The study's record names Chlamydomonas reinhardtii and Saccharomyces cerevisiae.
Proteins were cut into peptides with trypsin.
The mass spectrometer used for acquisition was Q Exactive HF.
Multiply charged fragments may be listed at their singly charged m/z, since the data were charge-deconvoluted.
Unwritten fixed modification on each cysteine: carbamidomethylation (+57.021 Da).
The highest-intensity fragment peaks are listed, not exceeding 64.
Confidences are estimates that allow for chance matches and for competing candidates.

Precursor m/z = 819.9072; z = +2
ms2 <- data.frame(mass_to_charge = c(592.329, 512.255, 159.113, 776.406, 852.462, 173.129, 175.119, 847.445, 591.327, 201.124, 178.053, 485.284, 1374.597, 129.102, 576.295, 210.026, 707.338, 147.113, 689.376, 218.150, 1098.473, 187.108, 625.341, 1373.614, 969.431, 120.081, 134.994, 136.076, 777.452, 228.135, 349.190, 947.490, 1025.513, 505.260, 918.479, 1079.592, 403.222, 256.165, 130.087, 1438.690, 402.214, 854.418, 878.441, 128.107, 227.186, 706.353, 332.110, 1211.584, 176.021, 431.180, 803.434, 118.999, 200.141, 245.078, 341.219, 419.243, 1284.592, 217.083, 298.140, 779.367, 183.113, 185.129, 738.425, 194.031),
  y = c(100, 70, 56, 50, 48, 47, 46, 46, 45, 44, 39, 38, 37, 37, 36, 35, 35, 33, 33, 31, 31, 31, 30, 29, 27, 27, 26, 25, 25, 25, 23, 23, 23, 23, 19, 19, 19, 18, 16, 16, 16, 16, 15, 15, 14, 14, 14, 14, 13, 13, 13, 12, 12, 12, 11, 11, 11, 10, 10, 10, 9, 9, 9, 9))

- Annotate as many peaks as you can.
  147.113 y1+ +K; 218.150 y2+ +A; 349.190 y3+ +M; 512.255 y4+ +Y; 625.341 y5+ +I; 738.425 y6+ +L; 852.462 y7+ +N; 1079.592 y9+ +NI; 1438.690 y12+ +DDE; 201.124 b2+ +VT; 431.180 b4+ +DD; 129.102 y1-H2O+; 130.087 y1-NH3+; 200.141 y2-H2O+; 183.113 b2-H2O+; 298.140 b3-H2O+; 173.129 a2+; 332.110 int. TDD; 341.219 int. INL; 136.076 immonium Y

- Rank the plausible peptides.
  {"VTDDENINLIYMAK": "99%"}